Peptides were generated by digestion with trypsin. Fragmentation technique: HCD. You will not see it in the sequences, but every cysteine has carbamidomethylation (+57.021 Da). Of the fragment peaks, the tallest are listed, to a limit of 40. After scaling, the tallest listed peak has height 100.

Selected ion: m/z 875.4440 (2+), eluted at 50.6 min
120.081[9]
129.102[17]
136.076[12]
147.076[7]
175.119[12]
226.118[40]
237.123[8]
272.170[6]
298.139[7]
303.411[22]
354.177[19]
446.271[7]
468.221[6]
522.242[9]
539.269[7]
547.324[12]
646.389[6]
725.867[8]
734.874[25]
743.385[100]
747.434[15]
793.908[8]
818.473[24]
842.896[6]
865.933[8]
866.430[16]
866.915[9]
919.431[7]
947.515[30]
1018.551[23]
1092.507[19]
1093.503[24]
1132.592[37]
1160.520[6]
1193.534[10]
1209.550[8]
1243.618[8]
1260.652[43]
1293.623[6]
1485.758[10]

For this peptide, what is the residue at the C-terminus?
Arginine, i.e. R.

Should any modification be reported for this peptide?
No.

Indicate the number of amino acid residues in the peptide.
16 residues.

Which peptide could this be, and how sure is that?
* YTPEQNAQATVTALSR	0.95

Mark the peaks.
743.385 is y14^2+ | 734.874 is y14-NH3^2+ | 818.473 is y8 | 866.430 is precursor-H2O^2+ | 747.434 is y7 | 175.119 is y1 | 547.324 is y5 | 136.076 is imm. Y | 1485.758 is y14 | 237.123 is a2 | 793.908 is y15^2+ | 446.271 is y4 | 646.389 is y6

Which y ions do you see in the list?
y1, y4, y5, y6, y7, y8, y14 and y15.